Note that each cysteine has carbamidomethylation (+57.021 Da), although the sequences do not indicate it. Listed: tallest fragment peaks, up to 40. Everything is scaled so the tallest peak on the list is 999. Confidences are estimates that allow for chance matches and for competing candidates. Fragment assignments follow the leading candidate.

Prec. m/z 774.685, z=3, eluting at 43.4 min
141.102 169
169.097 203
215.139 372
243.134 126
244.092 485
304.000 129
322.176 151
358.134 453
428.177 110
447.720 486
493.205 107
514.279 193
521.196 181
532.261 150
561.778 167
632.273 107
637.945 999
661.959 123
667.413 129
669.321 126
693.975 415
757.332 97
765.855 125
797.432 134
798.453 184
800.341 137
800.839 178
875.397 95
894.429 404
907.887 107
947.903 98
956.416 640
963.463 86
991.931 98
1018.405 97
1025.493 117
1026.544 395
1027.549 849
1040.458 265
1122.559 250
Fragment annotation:
532.261 → y(4)
669.321 → y(5)
894.429 → y(8)
447.720 → y(8)²⁺
800.341 → y(15)²⁺
907.887 → y(17)²⁺
956.416 → y(18)²⁺
991.931 → y(19)²⁺
1040.458 → y(20)²⁺
693.975 → y(20)³⁺
243.134 → b(2)
947.903 → y(18)-NH3²⁺
322.176 → b(3)-H2O
215.139 → a(2)
800.839 → y(15)²⁺ isotope
What it could be:
  ELPAPSQGSTSDEEPGAHWNGR (prob. 90%)
Theoretical neutral mass: 2321.0309 Da; Share of listed intensity explained: 39%; Bonds covered: 8 of 21; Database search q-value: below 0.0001; Source protein: Cingulin (CGN, F1MYN2); Position in protein: 125-146; Species: Bos taurus; Observed mass: 2321.033 Da; Order taken from the database: E1-L2, S6-Q7, G8-E14, P15-A17, W19-R22

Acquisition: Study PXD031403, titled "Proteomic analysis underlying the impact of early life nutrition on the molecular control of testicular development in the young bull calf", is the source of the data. The material is from Bos taurus. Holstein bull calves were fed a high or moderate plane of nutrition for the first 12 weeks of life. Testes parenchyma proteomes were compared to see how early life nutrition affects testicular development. Peptides were produced with trypsin as the protease. Mass spectrometer: Q Exactive. Fragmentation method: HCD.